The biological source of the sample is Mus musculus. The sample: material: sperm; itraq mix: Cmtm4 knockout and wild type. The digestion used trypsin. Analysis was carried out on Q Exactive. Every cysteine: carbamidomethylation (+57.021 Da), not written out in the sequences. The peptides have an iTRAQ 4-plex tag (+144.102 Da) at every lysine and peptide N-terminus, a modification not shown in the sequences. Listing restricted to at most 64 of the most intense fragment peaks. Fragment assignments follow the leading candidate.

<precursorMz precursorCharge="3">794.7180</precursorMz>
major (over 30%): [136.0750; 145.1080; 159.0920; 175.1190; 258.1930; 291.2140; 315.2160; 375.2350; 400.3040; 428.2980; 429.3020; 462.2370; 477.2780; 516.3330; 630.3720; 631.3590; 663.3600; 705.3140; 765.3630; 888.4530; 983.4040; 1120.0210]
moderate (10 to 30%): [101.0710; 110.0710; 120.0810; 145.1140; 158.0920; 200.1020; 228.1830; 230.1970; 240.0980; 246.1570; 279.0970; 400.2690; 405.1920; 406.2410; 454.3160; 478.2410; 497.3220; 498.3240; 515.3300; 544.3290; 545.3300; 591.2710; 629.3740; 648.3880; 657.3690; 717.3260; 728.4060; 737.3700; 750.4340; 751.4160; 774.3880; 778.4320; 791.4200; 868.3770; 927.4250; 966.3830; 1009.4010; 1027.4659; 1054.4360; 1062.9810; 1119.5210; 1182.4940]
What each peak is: y1 +R 175.12, y3 +TV 375.24, y9 888.45, y19 2+ 927.43, y21 2+ +AE 1027.47, y22 2+ +A 1062.98, b1 +L 258.19, b3 +AA 400.27, b6 +EGA 657.37, b7 +A 728.41, y1-NH3 158.09, a1 230.20, a6 629.37, imm(Q) 101.07, cleaved tag 145.11
Suggested sequence: LAAEGAAVAACDLDGAAAQDTVR, carrying a sodium ion in place of a proton (+21.982 Da) at an undetermined site
Probability: 0.40
Observed mass: 2381.132 Da